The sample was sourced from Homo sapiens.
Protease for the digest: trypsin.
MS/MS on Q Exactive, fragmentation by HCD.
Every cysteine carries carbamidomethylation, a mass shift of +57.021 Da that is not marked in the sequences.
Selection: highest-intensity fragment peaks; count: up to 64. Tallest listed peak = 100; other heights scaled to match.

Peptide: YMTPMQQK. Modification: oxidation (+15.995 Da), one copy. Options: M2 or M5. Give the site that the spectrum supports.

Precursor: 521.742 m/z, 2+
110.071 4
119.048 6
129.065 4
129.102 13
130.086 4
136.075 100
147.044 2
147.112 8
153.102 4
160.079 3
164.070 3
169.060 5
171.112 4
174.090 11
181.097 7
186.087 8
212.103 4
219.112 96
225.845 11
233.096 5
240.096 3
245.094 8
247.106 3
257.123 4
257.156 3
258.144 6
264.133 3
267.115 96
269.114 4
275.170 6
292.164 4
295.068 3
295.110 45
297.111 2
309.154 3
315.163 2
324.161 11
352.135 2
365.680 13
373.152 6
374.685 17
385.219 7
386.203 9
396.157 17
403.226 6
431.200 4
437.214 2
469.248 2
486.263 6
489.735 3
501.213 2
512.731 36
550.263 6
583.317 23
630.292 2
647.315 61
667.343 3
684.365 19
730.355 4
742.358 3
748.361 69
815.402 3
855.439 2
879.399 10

The position is M5, as in YMTPM(+15.99)QQK. The modification must be on M5, not on M2, to fit b2 at 295.110, y5 at 647.315 and y6 at 748.361.

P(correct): 90%
Peak assignments: y1-H2O (129.102); y1-NH3 (130.086); imm(Y) (136.075); y1 (147.112); int MT (233.096); int PM(+15.99) (245.094); int QQ (257.123); y2-NH3 (258.144); a2 (267.115); y2 (275.170); y5-CH4SO(2+) (292.164); b2 (295.110); y5(2+) (324.161); y6-H2O(2+) (365.680); int PM(+15.99)Q (373.152); y6(2+) (374.685); y3-H2O (385.219); y3-NH3 (386.203); b3 (396.157); y3 (403.226); y7-H2O(2+) (431.200); y4-CH4SO (486.263); prec-CH4SO(2+) (489.735); int PM(+15.99)QQ (501.213); prec-H2O(2+) (512.731); y4 (550.263); y5-CH4SO (583.317); y5-NH3 (630.292); y5 (647.315); y6-CH4SO (684.365); y6-H2O (730.355); y6 (748.361); y7-CH4SO (815.402); y7 (879.399)